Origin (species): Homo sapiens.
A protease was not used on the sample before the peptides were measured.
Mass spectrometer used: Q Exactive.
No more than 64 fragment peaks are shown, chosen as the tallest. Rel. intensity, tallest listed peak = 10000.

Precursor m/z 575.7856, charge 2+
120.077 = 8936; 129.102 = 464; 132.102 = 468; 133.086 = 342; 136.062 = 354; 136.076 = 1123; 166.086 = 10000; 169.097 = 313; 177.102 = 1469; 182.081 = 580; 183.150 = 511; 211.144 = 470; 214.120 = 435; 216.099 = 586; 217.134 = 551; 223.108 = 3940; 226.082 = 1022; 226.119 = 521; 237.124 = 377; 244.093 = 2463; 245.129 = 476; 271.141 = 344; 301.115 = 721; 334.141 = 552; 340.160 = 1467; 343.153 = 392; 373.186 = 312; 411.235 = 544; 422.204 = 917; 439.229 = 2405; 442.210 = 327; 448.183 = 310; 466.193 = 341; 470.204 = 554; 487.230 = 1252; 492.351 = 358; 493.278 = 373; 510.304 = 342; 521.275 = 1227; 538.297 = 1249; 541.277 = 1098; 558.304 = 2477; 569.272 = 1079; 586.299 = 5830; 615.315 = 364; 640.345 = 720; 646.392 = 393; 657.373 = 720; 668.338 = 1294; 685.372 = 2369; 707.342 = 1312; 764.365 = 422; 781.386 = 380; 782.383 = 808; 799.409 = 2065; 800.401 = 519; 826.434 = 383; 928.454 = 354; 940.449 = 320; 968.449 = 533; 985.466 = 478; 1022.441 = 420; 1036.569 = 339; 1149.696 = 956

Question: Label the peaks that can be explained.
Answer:
- y1 +F, 166.09
- y2 +G, 223.11
- y4 +NE, 466.19
- b2 +FP, 245.13
- b4 +AG, 373.19
- b5 +N, 487.23
- b6 +V, 586.30
- b7 +V, 685.37
- b8 +N, 799.41
- b9 +E, 928.45
- b10 +G, 985.47
- y3-H2O, 334.14
- y4-H2O, 448.18
- b5-NH3, 470.20
- b6-NH3, 569.27
- b7-NH3, 668.34
- b8-NH3, 782.38
- b10-NH3, 968.45
- a2, 217.13
- a6, 558.30
- a7, 657.37
- int PA, 169.10
- int NV, 214.12
- int NE-CO, 216.10
- int NE-H2O, 226.08
- int PAG, 226.12
- int NE, 244.09
- int GNV, 271.14
- int NEG, 301.12
- int PAGN, 340.16
- int PAGNV, 439.23
- int PAGNVV, 538.30

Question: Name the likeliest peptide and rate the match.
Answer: FPAGNVVNEGF
Confidence: 99%

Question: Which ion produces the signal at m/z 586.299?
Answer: The peak at m/z 586.299 is the ion b6, which here means the first 6 residues (FPAGNV), charge 1+.

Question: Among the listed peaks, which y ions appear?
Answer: y1, y2 and y4.

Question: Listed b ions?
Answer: b2, b4, b5, b6, b7, b8, b9 and b10.

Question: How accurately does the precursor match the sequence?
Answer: Calc. m/z 575.7800, error +9.7 ppm.